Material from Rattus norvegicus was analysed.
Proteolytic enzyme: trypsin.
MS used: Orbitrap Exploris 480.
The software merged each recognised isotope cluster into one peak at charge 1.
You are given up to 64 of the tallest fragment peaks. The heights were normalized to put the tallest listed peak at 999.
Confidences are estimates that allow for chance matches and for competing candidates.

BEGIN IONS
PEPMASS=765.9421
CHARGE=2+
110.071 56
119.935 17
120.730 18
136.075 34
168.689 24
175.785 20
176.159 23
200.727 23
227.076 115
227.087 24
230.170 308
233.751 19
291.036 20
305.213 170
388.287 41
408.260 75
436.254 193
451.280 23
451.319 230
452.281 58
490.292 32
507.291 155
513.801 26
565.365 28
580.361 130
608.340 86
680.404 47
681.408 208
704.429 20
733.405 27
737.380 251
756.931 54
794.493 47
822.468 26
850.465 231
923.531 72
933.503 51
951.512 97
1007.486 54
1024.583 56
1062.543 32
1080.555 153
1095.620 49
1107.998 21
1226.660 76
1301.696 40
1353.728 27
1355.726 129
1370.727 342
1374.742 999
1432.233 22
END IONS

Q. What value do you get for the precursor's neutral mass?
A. That works out to 1529.870 Da: (m/z − 1.00728) × 2.

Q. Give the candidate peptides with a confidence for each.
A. [TMTpro]-M[Oxidation]REITEK[TMTpro] (confidence 0.98)

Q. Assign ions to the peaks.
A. intact tag (305.213), y1 (451.319), y2 (580.361), b2 (608.340), y3 (681.408), b3 (737.380), precursor-H2O^2 (756.931), y4 (794.493), b4 (850.465), y5 (923.531), b5-H2O (933.503), b5 (951.512), b6-H2O (1062.543), b6 (1080.555)

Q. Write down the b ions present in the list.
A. b2, b3, b4, b5 and b6.

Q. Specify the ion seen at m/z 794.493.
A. The peak at m/z 794.493 is y4: the last 4 residues (ITEK), charge 1+.

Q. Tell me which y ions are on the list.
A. y1, y2, y3, y4 and y5.

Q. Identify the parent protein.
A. Calmodulin-regulated spectrin-associated protein 1 (Camsap1, D3Z8E6), residues 199 to 205.